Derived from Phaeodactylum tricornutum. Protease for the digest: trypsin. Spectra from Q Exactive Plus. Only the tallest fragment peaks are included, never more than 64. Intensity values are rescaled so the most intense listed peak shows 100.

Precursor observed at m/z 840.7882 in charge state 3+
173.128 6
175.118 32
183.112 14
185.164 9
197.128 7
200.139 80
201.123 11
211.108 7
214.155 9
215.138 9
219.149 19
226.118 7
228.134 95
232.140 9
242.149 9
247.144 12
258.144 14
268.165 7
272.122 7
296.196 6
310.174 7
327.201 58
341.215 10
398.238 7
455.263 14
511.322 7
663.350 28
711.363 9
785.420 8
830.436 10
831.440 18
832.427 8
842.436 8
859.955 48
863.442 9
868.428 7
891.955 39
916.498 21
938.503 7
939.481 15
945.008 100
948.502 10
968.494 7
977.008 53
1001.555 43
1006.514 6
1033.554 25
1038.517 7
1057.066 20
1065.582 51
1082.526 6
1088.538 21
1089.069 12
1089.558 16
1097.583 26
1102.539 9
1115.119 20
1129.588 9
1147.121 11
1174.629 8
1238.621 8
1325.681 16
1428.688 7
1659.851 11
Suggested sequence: NLVQIGIGGWQVPRPAVANM[+15.9949]VER (90%)
Mods: oxidation on M20; Chemical formula: C111H182N34O31S; Calculated monoisotopic mass: 2519.3431 Da; Backbone bonds with an ion: 8 of 22; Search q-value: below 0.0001; Protein: Agmatinase (PHATRDRAFT_40880, B7GCN5); Species: Phaeodactylum tricornutum; Order taken from the database: N1-L2, G9-E22
Annotated peaks: y1+ = 175.118 | int(VP) = 197.128 | a2+ = 200.139 | b2-NH3+ = 211.108 | int(QI-CO) = 214.155 | b2+ = 228.134 | int(QI) = 242.149 | int(PAV) = 268.165 | b3-NH3+ = 310.174 | b3+ = 327.201 | int(LVQ) = 341.215 | int(VQIG) = 398.238 | b4+ = 455.263 | y15-CH4SO++ = 831.440 | y16-CH4SO++ = 859.955 | y15++ = 863.442 | y16++ = 891.955 | y17-CH4SO++ = 916.498 | y9-CH4SO+ = 938.503 | y17-H2O++ = 939.481 | y18-CH4SO++ = 945.008 | y17++ = 948.502 | y18-NH3++ = 968.494 | y18++ = 977.008 | y19-CH4SO++ = 1001.555 | y19++ = 1033.554 | y20-CH4SO++ = 1065.582 | y20-NH3++ = 1089.069 | y20++ = 1097.583 | y21-CH4SO++ = 1115.119 | y21++ = 1147.121 | y11-NH3+ = 1238.621